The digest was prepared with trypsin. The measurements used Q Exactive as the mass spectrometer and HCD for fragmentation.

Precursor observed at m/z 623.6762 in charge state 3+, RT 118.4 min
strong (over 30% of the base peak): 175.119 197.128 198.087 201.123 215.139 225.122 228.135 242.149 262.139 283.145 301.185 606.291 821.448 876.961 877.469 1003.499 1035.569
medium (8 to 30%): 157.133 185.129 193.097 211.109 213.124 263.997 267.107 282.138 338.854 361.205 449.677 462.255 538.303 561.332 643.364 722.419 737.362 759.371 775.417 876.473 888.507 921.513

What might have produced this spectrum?
VQVQEHIFIDVVTVDK [very strong, 99%]

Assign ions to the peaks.
b2-NH3: 211.11
b2: 228.14
y2: 262.14
y3: 361.21
y4: 462.26
y5: 561.33
y11++: 643.36
y7: 775.42
y14++: 821.45
y15-H2O++: 876.47
y15-NH3++: 876.96
y15-NH3++ M+1: 877.47
y8: 888.51
y9: 1035.57